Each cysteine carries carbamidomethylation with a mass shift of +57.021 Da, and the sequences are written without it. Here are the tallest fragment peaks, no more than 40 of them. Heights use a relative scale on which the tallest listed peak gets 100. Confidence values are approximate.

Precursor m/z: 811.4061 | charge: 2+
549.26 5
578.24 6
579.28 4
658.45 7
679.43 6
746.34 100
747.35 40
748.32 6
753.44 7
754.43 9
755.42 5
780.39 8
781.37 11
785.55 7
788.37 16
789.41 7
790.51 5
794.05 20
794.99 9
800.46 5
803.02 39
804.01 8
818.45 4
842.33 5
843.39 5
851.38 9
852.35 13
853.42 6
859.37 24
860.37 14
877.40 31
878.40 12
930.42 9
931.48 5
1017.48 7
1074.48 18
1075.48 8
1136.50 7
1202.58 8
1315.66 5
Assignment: GVTTQNGIATTWNMK (strong, 90%)
Elemental formula: C69H112N20O23S | Precursor error: +2.9 ppm | Explained intensity: 13% | Backbone bonds with an ion: 5 of 14 | Neutral mass: 1620.798 Da
Assignments:
y7	851.38
b8-NH3	754.43
y6	780.39
a12	1202.58
b7	658.45
b8-H2O	753.44
y4	578.24
y5	679.43
b9	842.33
b8-NH3 isotope	755.42

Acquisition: The sample was sourced from Magallana gigas. Conditions of this sample: material: gill mitochondria; extract: phosphoprotein-enriched mitochondrial proteins. Proteins were proteolysed with trypsin. Fragment masses are of low resolution, good to about 0.5 m/z.